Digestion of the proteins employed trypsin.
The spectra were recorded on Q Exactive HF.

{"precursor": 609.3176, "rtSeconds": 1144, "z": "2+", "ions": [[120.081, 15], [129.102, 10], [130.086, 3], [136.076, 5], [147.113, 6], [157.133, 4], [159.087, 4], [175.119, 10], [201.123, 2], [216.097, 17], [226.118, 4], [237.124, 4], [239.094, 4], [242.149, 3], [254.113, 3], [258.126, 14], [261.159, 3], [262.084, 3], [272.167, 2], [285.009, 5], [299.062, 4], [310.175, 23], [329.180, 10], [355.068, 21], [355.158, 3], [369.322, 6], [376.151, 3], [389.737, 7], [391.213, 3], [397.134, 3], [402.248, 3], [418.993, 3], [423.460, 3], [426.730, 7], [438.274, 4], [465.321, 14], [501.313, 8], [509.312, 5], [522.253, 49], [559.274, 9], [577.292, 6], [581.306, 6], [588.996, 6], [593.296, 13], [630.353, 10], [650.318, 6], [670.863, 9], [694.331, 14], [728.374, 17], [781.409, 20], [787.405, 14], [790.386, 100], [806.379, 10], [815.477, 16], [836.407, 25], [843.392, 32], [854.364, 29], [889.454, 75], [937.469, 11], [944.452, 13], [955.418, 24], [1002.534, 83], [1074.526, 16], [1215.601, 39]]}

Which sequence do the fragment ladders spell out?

The precursor ion at m/z 609.3176 carries charge 2+, so its neutral mass is 1216.621 Da.

Here is the y series, read from the C-terminus and starting from water plus a proton (19.018):
y1 175.119: +156.101 = R
y3 402.248: +227.129 = a gap (could be A + R, or L/I + N, or Q + V, in either order)
y4 501.313: +99.065 = V
y5 630.353: +129.040 = E
y6 790.386: +160.033 = C(+57.02)
y7 889.454: +99.068 = V
y8 1002.534: +113.080 = L/I
Gap between the last y ion and the whole peptide (MH+): 215.09 = a gap (could be N + T, or Q + S, in either order)

b ladder (N-terminus first), start = proton (1.007):
b2 216.097: +215.090 = a gap (could be N + T, or Q + S, in either order)
b3 329.180: +113.083 = L/I
b 944.452: +615.272 = a gap that this step does not resolve
Delta (MH+ - H2O - last b): 255.17 = a gap (could be R + V, in either order)

Between the cleavages of b 944.452 and y 402.248, by the precursor mass: 128.06 = Q
Between the cleavages of b 944.452 and y 175.119, by the precursor mass: 99.06 = V

Partial sequence: <gap 215.090>LVC[Carbamidomethyl]EVQVR. Each L may be isoleucine.

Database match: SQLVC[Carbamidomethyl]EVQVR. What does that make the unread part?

SQ weighs 215.091, for the gap of 215.090.
The peptide's calculated mass is 1216.623 Da.

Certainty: 99%
Assignments:
175.12 → y1
216.10 → b2
329.18 → b3
402.25 → y3
501.31 → y4
630.35 → y5
790.39 → y6
889.45 → y7
944.45 → b8
1002.53 → y8